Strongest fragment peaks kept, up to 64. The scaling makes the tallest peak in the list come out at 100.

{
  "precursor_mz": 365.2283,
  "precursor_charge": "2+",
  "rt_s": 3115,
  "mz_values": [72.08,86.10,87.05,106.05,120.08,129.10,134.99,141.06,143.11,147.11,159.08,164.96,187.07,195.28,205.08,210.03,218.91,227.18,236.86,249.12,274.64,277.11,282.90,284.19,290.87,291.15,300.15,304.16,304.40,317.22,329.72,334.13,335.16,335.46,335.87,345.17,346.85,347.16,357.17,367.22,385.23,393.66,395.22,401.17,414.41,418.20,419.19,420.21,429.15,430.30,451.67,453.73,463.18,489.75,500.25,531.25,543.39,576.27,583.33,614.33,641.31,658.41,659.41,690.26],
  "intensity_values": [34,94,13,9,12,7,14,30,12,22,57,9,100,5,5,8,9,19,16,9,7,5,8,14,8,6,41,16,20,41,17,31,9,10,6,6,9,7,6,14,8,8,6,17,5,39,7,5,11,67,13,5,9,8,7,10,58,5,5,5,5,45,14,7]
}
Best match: ADLLGLK
Match confidence: 0.98
Mods: none | Elemental formula: C33H60N8O10 | Theoretical neutral mass: 728.4432 Da | Precursor error: -1.6 ppm | Intensity explained: 48% | Backbone bonds with an ion: 5 of 6 | Precursor neutral mass: 728.442 Da
Ions assigned:
mz,ion
86.10,imm L/I
129.10,y1-H2O
147.11,y1
159.08,a2
187.07,b2
300.15,b3
317.22,y3
395.22,b4-H2O
430.30,y4
543.39,y5
658.41,y6

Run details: Biological source: Haloferax mediterranei ATCC 33500. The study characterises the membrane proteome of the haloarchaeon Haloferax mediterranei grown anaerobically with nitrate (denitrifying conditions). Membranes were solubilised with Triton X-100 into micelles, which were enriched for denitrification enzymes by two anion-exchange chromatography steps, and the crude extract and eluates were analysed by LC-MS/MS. Experimental condition: strain: R-4 (ATCC 33500); material: membrane fraction (detergent micelles); genotype: wild type; treatment: anaerobic with 50 mM nitrate (denitrifying); time: 6 days anaerobic incubation; medium: 20% salt water with 0.5% yeast extract; extract: Triton X-100 solubilised membrane proteins; method: reversed-phase peptide LC, positive ESI QTOF, Auto MS/MS. The sample was digested using trypsin. Fragmentation technique: CID.